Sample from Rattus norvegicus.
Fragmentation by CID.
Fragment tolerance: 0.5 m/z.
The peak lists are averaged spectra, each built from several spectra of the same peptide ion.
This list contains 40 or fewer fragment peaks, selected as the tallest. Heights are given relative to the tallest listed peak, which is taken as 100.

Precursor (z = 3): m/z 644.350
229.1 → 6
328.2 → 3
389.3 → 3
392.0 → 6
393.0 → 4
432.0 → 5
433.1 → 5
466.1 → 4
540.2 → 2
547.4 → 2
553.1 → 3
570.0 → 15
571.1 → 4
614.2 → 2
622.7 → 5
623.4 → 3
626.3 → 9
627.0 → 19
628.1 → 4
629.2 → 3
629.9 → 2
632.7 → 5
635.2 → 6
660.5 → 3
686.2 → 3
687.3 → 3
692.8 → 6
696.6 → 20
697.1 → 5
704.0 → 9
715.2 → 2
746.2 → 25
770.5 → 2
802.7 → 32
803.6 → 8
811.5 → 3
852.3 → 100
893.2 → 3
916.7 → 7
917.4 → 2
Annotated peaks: 696.6 -> y6, 811.5 -> y7 +D, 746.2 -> y12(2+), 802.7 -> y13(2+) +I, 852.3 -> y14(2+) +V, 229.1 -> b2 +LD, 328.2 -> b3 +V, 570.0 -> b5 +IE, 893.2 -> b15(2+), 571.1 -> b5 13C
Proposed sequence: LDVIEHYFCDLLPLLK
Reliability: 90%
Other possibilities: none close
PTMs: none | Calculated monoisotopic mass: 1930.0274 Da | Explained intensity: 59% | Cleavages seen: 7 of 15 | Residues whose order the peaks leave open: L1-D2, H6-C9, L11-L15